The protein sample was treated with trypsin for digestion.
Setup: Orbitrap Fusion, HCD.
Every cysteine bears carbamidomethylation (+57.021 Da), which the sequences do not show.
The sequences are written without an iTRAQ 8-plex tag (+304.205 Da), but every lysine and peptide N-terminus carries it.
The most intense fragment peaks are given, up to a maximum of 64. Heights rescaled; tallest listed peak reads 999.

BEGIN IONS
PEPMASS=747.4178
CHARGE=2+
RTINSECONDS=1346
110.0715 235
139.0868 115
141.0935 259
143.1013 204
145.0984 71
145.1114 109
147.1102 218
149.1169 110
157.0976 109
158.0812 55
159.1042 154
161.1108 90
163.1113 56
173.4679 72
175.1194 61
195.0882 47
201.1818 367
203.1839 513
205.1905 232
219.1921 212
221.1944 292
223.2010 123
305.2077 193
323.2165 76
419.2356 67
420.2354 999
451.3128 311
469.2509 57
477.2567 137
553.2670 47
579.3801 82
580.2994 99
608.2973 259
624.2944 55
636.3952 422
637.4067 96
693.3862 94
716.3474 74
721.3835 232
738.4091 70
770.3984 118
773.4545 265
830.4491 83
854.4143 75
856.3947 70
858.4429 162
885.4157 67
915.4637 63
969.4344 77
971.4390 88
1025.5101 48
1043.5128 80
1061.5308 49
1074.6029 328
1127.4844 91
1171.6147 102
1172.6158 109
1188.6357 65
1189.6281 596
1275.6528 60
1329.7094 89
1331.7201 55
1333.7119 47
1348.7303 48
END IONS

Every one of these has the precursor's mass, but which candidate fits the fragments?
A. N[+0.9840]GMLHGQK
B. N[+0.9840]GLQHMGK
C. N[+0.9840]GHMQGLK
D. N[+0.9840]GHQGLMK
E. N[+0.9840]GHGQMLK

Answer A: N[+0.9840]GMLHGQK.

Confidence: confident, 99%
Ions assigned: y1 = 451.3128 | y2 = 579.3801 | y3 = 636.3952 | y4 = 773.4545 | y7 = 1074.6029 | b1 = 420.2354 | b2 = 477.2567 | b3 = 608.2973 | b4 = 721.3835 | b5 = 858.4429 | b6 = 915.4637 | b7 = 1043.5128 | b7-H2O = 1025.5101 | a3 = 580.2994 | a4 = 693.3862 | a5 = 830.4491 | precursor-H2O²⁺ = 738.4091 | H immonium = 110.0715